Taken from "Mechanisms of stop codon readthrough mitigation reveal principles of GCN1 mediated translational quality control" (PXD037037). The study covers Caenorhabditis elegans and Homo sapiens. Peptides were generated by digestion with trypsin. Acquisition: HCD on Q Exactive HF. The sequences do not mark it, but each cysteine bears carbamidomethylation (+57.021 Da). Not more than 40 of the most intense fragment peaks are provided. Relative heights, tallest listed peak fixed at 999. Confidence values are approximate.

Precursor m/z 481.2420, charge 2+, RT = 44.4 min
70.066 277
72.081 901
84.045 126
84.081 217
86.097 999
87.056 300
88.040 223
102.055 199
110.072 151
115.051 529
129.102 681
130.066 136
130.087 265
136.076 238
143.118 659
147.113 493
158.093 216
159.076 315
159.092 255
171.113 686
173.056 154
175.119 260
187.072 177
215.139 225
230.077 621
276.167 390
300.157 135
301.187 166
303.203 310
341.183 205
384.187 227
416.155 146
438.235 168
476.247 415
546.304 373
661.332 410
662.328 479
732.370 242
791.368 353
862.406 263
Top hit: VAEWAETR
Posterior probability: 99%
Alternatives: none in contention
Modified residues: none
Elemental formula: C42H64N12O14
Calculated monoisotopic mass: 960.4665 Da
Backbone bonds with an ion: 6 of 7
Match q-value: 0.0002
Precursor neutral mass: 960.469 Da
Matched peaks: 72.081: immonium V, 84.045: immonium E-H2O, 102.055: immonium E, 143.118: a2, 158.093: y1-NH3, 159.092: immonium W, 171.113: b2, 175.119: y1, 276.167: y2, 300.157: b3, 476.247: y4, 662.328: y5, 791.368: y6, 862.406: y7